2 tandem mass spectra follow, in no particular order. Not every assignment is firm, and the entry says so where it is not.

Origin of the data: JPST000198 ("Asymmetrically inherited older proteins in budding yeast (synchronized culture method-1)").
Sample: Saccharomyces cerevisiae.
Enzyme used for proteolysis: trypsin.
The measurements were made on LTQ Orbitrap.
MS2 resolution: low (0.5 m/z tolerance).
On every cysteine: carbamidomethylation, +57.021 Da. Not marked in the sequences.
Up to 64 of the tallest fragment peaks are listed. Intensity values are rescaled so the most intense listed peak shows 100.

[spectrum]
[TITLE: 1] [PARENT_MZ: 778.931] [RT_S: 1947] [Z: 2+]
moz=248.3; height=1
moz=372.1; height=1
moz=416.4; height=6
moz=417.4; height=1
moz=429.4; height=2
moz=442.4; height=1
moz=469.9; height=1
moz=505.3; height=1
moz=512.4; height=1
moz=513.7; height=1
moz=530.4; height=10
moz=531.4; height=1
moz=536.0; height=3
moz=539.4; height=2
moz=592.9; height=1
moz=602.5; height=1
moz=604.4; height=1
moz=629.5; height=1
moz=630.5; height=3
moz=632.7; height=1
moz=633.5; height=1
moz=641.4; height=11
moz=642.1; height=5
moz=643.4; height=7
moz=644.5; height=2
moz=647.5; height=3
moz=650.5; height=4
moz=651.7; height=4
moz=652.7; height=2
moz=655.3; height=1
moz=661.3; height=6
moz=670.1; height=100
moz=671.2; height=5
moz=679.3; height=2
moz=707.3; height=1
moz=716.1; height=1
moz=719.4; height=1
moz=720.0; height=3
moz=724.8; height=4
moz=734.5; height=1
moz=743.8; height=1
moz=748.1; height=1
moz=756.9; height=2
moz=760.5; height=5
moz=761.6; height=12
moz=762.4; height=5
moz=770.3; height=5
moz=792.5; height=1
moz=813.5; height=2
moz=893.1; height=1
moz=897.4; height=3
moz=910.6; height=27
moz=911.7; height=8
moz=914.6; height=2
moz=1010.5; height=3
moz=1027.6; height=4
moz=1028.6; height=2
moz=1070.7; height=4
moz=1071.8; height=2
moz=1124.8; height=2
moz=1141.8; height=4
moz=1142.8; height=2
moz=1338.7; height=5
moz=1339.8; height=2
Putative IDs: unknown

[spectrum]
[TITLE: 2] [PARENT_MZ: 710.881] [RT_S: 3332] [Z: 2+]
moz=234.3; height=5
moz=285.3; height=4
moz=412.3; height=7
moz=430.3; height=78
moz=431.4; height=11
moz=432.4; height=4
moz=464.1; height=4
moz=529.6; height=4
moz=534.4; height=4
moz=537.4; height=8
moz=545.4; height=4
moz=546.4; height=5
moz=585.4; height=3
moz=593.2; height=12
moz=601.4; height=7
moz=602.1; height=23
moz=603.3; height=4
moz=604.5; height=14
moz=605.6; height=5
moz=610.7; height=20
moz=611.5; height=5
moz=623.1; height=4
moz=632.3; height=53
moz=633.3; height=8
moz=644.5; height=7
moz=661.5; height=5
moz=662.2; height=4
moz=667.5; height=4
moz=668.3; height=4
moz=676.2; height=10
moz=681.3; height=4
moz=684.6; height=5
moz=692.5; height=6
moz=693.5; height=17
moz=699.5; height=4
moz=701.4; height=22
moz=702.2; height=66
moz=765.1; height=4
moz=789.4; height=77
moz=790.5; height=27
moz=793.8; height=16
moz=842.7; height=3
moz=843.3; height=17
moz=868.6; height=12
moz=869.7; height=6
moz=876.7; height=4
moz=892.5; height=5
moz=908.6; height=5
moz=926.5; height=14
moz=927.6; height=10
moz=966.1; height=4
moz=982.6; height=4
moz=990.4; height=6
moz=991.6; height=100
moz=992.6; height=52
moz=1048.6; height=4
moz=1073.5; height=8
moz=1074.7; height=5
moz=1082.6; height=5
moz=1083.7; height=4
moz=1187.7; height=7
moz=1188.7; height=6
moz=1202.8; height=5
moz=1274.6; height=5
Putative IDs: no reliable match